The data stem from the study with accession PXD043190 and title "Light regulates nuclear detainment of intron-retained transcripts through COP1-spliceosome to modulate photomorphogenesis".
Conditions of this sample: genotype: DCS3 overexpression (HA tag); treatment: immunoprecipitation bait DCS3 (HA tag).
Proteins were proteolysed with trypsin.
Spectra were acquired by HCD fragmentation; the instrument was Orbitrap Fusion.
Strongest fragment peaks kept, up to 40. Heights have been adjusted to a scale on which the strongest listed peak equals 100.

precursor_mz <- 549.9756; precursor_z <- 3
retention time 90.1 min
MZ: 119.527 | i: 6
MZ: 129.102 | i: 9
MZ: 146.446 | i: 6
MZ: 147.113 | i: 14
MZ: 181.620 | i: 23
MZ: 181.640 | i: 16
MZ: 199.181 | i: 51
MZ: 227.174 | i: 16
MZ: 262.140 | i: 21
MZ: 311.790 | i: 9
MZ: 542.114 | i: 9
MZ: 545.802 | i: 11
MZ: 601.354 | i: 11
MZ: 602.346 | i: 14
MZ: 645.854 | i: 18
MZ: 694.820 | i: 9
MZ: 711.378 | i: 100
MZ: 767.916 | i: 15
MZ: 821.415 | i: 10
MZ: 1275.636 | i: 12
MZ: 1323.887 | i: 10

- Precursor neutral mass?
  1646.905 Da. Working: subtract the proton mass 1.00728 from the m/z, then multiply by 3.

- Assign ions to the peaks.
  - y1-H2O, 129.10
- y1, 147.11
- a2, 199.18
- b2, 227.17
- y2, 262.14
- y9^2+, 545.80
- y10^2+, 602.35
- y11^2+, 645.85
- y12^2+, 711.38
- y13^2+, 767.92
- y7, 821.42

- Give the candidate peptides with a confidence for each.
  1. LIMSLLRPGYELDK | 99%

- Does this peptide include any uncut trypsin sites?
  There are none.

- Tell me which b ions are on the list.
  b2.

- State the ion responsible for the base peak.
  What appears at m/z 711.378 is y12^2+, namely the last 12 residues (MSLLRPGYELDK), charge 2+.